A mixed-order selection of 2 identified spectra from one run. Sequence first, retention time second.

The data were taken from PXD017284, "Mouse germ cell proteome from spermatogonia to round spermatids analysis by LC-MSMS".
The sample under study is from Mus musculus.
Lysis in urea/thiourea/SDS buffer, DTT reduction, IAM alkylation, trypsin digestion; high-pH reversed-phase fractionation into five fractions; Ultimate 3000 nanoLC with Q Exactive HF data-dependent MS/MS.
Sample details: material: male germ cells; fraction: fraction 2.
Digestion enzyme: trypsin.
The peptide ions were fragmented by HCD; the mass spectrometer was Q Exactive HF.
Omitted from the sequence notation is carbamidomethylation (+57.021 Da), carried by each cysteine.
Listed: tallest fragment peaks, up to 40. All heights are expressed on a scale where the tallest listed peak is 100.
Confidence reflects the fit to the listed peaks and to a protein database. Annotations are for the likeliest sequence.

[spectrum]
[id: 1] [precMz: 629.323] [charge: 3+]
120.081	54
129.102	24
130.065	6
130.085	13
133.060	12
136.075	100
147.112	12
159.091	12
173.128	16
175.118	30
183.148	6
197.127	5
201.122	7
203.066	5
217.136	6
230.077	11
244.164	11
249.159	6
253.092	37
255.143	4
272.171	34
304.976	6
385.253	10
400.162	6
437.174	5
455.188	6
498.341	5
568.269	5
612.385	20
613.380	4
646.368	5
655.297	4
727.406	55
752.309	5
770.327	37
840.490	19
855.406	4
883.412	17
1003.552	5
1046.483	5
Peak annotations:
mz,ion
175.12,y1
272.17,y2
385.25,y3
498.34,y4
612.39,y5
727.41,y6
840.49,y7
1003.55,y8
253.09,b2
455.19,b4
568.27,b5
655.30,b6
770.33,b7
883.41,b8
1046.48,b9
255.14,y2-NH3
437.17,b4-H2O
173.13,internal-LS-CO
201.12,internal-LS
203.07,internal-SD
230.08,internal-N[Deamidated]N
136.08,Imm-Y
Candidates:
* DHTTLSDIYLN[Deamidated]NIIPR: 95%
Eluted at 73.7 min

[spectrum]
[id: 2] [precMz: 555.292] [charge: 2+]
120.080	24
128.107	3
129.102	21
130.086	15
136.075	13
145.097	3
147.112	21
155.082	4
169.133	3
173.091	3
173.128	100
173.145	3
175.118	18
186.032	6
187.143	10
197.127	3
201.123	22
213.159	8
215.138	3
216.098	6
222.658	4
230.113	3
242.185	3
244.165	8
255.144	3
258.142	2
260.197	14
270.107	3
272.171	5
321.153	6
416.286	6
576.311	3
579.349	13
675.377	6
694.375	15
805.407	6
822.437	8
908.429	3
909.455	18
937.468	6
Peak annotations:
mz,ion
147.11,y1
260.20,y2
416.29,y4
579.35,y5
694.38,y6
822.44,y7
201.12,b2
129.10,y1-H2O
130.09,y1-NH3
242.19,y2-H2O
805.41,y7-NH3
173.13,a2
213.16,internal-VL
216.10,internal-SQ
136.08,Imm-Y
Candidates:
* SLSQN[Deamidated]YGVLK: 99%
Eluted at 43.4 min